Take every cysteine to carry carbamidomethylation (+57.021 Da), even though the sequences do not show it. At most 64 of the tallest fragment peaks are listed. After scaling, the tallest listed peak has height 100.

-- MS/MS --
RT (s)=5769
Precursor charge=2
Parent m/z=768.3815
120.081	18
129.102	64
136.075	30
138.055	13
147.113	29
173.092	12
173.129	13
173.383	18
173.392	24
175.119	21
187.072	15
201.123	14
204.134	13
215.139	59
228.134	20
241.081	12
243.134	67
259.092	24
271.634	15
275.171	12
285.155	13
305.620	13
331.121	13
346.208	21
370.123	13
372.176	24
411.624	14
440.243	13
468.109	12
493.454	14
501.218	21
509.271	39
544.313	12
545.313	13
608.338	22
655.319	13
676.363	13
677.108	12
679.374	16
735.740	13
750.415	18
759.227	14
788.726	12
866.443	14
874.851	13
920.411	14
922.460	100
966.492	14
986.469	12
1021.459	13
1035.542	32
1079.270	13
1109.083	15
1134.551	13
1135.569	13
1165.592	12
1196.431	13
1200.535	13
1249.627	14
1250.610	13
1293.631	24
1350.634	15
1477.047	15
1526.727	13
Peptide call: IEEELGDAAVYAGAK
Conf.: 0.99
Formula: C67H106N16O25; Monoisotopic mass: 1534.7515 Da; Error: -2.0 ppm; Share of listed intensity explained: 51%; Observed mass: 1534.748 Da; Order not shown by the fragments: I1-E2, G6-D7, G13-A14
Identified fragments: y1 +K = 147.11 | y3 +GA = 275.17 | y4 +A = 346.21 | y5 +Y = 509.27 | y6 +V = 608.34 | y7 +A = 679.37 | y8 +A = 750.42 | y10 +GD = 922.46 | y11 +L = 1035.54 | y13 +EE = 1293.63 | b2 +IE = 243.13 | b3 +E = 372.18 | b4 +E = 501.22 | y1-H2O = 129.10 | y2-NH3 = 201.12 | a2 = 215.14 | DA internal = 187.07 | EE-H2O internal = 241.08 | EE internal = 259.09 | imm Y = 136.08

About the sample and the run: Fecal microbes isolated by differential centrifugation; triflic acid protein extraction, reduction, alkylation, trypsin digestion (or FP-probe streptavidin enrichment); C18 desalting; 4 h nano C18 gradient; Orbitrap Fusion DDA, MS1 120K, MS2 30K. The proteins were cleaved with trypsin. Tandem mass spectra were obtained on Orbitrap Fusion by means of HCD fragmentation.